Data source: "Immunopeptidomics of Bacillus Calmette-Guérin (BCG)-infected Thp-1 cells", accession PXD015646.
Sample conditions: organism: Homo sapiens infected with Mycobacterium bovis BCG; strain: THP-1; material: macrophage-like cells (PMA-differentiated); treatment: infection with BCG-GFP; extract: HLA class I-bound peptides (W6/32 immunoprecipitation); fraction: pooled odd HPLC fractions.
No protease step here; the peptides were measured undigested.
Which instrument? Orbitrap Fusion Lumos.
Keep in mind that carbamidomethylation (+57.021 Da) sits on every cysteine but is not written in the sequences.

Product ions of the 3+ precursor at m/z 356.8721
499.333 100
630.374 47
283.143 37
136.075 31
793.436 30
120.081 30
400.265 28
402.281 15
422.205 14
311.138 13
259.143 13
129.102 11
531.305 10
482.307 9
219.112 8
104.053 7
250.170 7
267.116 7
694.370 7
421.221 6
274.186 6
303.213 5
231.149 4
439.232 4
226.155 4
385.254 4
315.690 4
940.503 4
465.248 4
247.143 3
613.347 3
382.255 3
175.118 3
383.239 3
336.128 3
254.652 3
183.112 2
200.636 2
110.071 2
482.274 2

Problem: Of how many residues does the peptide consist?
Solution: The peptide has 8 residues.

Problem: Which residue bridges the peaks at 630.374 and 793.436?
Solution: Gap 163.062: tyrosine (Y), residue mass 163.063.

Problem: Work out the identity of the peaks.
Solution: 274.186 [y2 +RV] | 402.281 [y3 +K] | 499.333 [y4 +P] | 250.170 [y4(2+)] | 630.374 [y5 +M] | 315.690 [y5(2+)] | 793.436 [y6 +Y] | 940.503 [y7 +F] | 439.232 [b3 +KFY] | 385.254 [y3-17] | 482.307 [y4-17] | 613.347 [y5-17] | 259.143 [b2-17] | 421.221 [b3-18] | 422.205 [b3-17] | 226.155 [internal-PK] | 283.143 [internal-FY-28] | 311.138 [internal-FY] | 382.255 [internal-PKR] | 104.053 [imm. M] | 120.081 [imm. F] | 136.075 [imm. Y]

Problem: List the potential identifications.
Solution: KFYMPKRV
Estimated confidence: 99%